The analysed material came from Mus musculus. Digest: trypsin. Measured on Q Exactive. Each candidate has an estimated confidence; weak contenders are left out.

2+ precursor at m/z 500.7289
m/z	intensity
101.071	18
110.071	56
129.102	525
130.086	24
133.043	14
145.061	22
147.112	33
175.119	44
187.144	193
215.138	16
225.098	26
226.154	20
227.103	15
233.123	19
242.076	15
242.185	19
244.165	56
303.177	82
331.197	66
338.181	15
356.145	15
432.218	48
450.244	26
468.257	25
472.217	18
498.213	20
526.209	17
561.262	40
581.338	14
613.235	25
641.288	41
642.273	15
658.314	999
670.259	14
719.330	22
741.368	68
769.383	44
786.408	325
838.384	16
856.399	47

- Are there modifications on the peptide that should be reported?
  Yes, it bears carbamidomethylation on C4.

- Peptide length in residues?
  It has 9 residues.

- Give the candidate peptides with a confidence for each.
  - GSDC(cam)LHSPK	99%

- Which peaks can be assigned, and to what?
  [(110.071, "Imm-H"), (129.102, "y1-H2O"), (130.086, "y1-NH3"), (133.043, "Imm-C(cam)"), (145.061, "b2"), (147.112, "y1"), (226.154, "y2-H2O"), (242.076, "b3-H2O"), (244.165, "y2"), (331.197, "y3"), (450.244, "y4-H2O"), (468.257, "y4"), (472.217, "y8++"), (581.338, "y5"), (670.259, "b6"), (741.368, "y6"), (838.384, "y7-H2O"), (856.399, "y7")]
Further peaks fit a co-eluting peptide: TLKPEEQR (2+, m/z 500.77): y1 175.119, b2 215.138, y2 303.177, y3 432.218, y4 561.262, y5 658.314, y6 786.408